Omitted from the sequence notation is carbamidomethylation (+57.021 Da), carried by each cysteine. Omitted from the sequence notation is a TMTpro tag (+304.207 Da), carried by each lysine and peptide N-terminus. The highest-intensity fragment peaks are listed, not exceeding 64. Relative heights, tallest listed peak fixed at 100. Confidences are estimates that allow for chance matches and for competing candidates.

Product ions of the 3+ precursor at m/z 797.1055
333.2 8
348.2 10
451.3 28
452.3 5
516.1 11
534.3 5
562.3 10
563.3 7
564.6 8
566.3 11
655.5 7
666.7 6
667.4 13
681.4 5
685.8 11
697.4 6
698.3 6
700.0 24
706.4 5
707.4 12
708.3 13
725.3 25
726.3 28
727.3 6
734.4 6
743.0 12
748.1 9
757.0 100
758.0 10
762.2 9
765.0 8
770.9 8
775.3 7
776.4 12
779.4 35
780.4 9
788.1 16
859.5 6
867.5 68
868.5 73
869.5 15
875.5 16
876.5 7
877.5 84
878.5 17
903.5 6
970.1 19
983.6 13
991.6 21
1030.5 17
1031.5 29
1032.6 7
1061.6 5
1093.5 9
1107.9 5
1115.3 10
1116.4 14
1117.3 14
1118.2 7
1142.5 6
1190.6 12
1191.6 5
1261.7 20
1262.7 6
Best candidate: LETQVWEAHNPLTDK, probability 0.99
Modified residues: only the fixed ones
Molecular formula: C95[13C]14H171N23[15N]4O32
Monoisotopic mass: 2388.2935 Da
Matched intensity: 43%
Bonds covered: 11 of 14
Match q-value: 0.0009
Precursor neutral mass: 2388.295 Da
Interpreted peaks:
b10²⁺: 757.0
y5: 877.5
y1: 451.3
b9²⁺: 700.0
y6: 991.6
b8: 1261.7
b14²⁺: 970.1
y5 M+1: 878.5
b5: 875.5
y3: 667.4
b4: 776.4
b7: 1190.6
y2: 566.3
y4: 780.4
b10-H2O²⁺: 748.1
b5 M+1: 876.5
y5-H2O: 859.5
b13-H2O²⁺: 903.5
b8 M+1: 1262.7
y1 M+1: 452.3
b6: 1061.6
b7 M+1: 1191.6

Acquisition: Biological source: Homo sapiens. Experimental condition: strain: HEK293; material: streptavidin pulldown of cell lysate; extract: biotinylated proteins (BASU proximity labelling, streptavidin enrichment); mixed conditions: ZIKV sfRNA-BoxB or control RNA motif, Zika virus or mock infection. The protein sample was treated with trypsin for digestion. The mass spectrometer used was Q Exactive HF, with CID as the fragmentation method. Fragment tolerance: 0.5 m/z.